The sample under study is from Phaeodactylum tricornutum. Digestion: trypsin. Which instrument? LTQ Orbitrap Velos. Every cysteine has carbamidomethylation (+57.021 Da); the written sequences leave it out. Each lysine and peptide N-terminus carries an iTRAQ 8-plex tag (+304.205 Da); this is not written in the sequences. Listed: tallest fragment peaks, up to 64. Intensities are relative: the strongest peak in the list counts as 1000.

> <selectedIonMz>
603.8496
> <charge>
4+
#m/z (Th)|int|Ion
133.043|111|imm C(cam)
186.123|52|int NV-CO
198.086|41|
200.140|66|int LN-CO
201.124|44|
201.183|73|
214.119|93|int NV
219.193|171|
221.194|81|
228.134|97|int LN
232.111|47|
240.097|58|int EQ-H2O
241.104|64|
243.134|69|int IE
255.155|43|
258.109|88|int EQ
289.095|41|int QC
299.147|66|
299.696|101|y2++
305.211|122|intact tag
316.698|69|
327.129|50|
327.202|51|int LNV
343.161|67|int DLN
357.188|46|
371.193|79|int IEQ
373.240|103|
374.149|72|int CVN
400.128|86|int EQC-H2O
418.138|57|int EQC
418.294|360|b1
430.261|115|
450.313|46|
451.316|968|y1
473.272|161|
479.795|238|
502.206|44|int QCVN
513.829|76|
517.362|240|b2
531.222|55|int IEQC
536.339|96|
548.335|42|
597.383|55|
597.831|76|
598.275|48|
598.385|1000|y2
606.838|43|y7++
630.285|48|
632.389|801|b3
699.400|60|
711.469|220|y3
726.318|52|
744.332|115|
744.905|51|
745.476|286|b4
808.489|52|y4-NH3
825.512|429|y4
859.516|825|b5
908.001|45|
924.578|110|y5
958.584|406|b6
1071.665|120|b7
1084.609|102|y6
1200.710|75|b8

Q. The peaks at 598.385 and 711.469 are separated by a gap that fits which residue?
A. That is a gap of 113.084, so it matches leucine or isoleucine (L/I) (residue mass 113.084).

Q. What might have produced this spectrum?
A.
* LVDLNVIEQCVNLFK - near certain, 99%

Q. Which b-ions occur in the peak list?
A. b1, b2, b3, b4, b5, b6, b7 and b8.

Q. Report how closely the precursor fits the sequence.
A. Theory gives m/z 603.8500; the error is then -0.6 ppm.